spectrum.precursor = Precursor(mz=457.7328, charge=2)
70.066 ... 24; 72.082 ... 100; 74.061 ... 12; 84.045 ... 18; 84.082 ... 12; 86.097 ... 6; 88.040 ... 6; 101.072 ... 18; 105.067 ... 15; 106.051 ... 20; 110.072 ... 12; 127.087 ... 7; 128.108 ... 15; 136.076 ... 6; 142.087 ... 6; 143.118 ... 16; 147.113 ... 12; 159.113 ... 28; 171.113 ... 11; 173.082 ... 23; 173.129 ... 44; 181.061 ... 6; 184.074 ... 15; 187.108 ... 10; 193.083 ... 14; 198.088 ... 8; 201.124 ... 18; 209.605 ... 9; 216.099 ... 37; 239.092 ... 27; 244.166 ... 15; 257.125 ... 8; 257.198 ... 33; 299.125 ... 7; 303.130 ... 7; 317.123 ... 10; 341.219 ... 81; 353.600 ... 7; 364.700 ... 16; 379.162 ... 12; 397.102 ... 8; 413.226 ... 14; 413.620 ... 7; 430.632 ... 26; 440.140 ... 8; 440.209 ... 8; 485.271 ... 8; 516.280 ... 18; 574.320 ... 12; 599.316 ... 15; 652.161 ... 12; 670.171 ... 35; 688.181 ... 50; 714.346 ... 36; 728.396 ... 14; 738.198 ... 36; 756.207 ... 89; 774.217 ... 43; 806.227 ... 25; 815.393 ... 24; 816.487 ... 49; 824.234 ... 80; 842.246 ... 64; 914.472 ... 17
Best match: VTDNGSPPK - 99%
Elemental formula: C38H63N11O15; Calculated mass: 913.4505 Da; Mass error: +0.6 ppm; Share of listed intensity explained: 28%; Bond coverage: 7 of 8; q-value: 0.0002; Protein: Protocadherin Fat 1 (FAT1, Q14517); Protein positions: 1217-1225; Organism: Homo sapiens; Observed mass: 913.451 Da
Ion assignments:
70.066 ... 24 [Imm-P]; 72.082 ... 100 [Imm-V]; 74.061 ... 12 [Imm-T]; 84.045 ... 18 [?]; 84.082 ... 12 [Imm-K-NH3]; 86.097 ... 6 [?]; 88.040 ... 6 [Imm-D]; 101.072 ... 18 [?]; 105.067 ... 15 [?]; 106.051 ... 20 [?]; 110.072 ... 12 [?]; 127.087 ... 7 [?]; 128.108 ... 15 [?]; 136.076 ... 6 [?]; 142.087 ... 6 [?]; 143.118 ... 16 [?]; 147.113 ... 12 [y1+]; 159.113 ... 28 [?]; 171.113 ... 11 [?]; 173.082 ... 23 [?]; 173.129 ... 44 [a2+]; 181.061 ... 6 [?]; 184.074 ... 15 [?]; 187.108 ... 10 [?]; 193.083 ... 14 [?]; 198.088 ... 8 [?]; 201.124 ... 18 [b2+]; 209.605 ... 9 [?]; 216.099 ... 37 [?]; 239.092 ... 27 [?]; 244.166 ... 15 [y2+]; 257.125 ... 8 [?]; 257.198 ... 33 [?]; 299.125 ... 7 [?]; 303.130 ... 7 [?]; 317.123 ... 10 [?]; 341.219 ... 81 [y3+]; 353.600 ... 7 [?]; 364.700 ... 16 [?]; 379.162 ... 12 [?]; 397.102 ... 8 [?]; 413.226 ... 14 [?]; 413.620 ... 7 [?]; 430.632 ... 26 [?]; 440.140 ... 8 [?]; 440.209 ... 8 [?]; 485.271 ... 8 [y5+]; 516.280 ... 18 [?]; 574.320 ... 12 [?]; 599.316 ... 15 [y6+]; 652.161 ... 12 [?]; 670.171 ... 35 [?]; 688.181 ... 50 [?]; 714.346 ... 36 [y7+]; 728.396 ... 14 [?]; 738.198 ... 36 [?]; 756.207 ... 89 [?]; 774.217 ... 43 [?]; 806.227 ... 25 [?]; 815.393 ... 24 [y8+]; 816.487 ... 49 [?]; 824.234 ... 80 [?]; 842.246 ... 64 [?]; 914.472 ... 17 [?]

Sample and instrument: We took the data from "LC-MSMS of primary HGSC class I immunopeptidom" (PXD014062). The sample is from Homo sapiens. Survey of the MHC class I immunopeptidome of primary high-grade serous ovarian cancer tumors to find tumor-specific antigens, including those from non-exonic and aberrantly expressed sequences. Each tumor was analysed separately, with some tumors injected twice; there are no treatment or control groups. Sample conditions: material: ovarian tumor tissue; clinical group: high-grade serous ovarian carcinoma; extract: MHC class I immunoprecipitated peptides (W6/32). No protease digestion was performed before the peptides were measured. Instrument for these spectra: Q Exactive HF.